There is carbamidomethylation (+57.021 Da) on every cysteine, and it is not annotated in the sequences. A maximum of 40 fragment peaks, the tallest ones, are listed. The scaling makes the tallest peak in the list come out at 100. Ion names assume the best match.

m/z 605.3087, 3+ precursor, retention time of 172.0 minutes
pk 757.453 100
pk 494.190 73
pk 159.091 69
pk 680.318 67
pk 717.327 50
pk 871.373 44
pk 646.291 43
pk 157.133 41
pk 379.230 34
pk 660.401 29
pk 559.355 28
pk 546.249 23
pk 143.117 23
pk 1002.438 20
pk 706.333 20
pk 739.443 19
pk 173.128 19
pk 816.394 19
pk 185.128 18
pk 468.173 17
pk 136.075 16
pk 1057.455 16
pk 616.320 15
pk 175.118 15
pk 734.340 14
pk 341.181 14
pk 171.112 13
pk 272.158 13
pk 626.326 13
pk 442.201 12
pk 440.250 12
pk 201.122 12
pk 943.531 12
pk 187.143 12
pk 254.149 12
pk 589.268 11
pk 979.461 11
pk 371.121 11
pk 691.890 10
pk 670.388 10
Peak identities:
159.091  imm W
143.117  a2
1002.438  y8
706.333  y13-H2O++
175.118  y1
171.112  b2
272.158  b3
254.149  b3-H2O
Sequence: GITITAAAISTSWN(+0.98)NHR
Match probability: 20%
Close rivals: GITITAAAISTSWNN(+0.98)HR 10%; something else 70%
The fragments leave the site open.

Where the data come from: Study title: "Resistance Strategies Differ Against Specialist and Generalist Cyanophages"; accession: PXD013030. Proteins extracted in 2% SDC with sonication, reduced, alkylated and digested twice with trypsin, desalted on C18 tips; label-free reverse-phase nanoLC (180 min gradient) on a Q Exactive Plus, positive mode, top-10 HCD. The sample: organism: Synechococcus; treatment: cyanophage infection. Digestion of the proteins employed trypsin. Ion dissociation was performed by HCD.